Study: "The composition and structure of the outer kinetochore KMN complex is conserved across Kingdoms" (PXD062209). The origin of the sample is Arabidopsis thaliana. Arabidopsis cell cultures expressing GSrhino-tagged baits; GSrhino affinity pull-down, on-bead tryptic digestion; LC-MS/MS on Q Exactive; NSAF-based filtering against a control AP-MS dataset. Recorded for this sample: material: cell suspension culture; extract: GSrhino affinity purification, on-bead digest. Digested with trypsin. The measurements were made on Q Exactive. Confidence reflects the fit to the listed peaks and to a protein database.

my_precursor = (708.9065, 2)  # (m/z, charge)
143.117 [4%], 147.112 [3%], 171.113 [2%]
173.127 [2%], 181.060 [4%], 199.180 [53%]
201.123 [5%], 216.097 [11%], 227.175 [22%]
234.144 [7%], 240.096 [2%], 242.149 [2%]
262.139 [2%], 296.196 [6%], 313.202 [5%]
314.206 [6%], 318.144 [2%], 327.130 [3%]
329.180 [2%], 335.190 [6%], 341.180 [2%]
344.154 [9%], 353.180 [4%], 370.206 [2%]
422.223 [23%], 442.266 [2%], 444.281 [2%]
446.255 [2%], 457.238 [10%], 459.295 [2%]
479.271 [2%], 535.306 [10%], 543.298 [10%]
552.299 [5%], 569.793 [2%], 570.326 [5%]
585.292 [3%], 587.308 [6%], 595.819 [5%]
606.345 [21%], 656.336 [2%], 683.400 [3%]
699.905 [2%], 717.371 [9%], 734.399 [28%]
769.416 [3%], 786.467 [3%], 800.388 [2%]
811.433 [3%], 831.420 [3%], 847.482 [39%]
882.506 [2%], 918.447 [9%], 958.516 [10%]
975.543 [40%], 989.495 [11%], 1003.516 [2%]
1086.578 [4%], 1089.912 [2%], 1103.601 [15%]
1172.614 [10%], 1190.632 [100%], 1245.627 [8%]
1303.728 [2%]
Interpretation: IISQQLQALSTSK
Confidence: 99%
Modifications: none
Mass error: +0.0 ppm
Explained intensity: 85%
Bonds covered: 12 of 12
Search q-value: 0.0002
Neutral mass: 1415.798 Da
Residues the ladder does not order: none
What each peak is: y1 at 147.112 | y2 at 234.144 | y3 at 335.190 | y4 at 422.223 | y5 at 535.306 | y6 at 606.345 | y7 at 734.399 | y8 at 847.482 | y9 at 975.543 | y10 at 1103.601 | y10^2 at 552.299 | y11 at 1190.632 | y11^2 at 595.819 | y12 at 1303.728 | b2 at 227.175 | b3 at 314.206 | b4 at 442.266 | b5 at 570.326 | b6 at 683.400 | b8 at 882.506 | y7-NH3 at 717.371 | y9-NH3 at 958.516 | y9-H2O^2 at 479.271 | y10-NH3 at 1086.578 | y10-H2O^2 at 543.298 | y11-H2O at 1172.614 | y11-NH3^2 at 587.308 | b3-H2O at 296.196 | a2 at 199.180 | p-H2O^2 at 699.905 | internal IS-CO at 173.127 | internal IS at 201.123 | internal SQ at 216.097 | internal QL at 242.149 | internal ISQ at 329.180 | internal SQQ at 344.154 | internal QQL at 370.206 | internal ISQQ at 457.238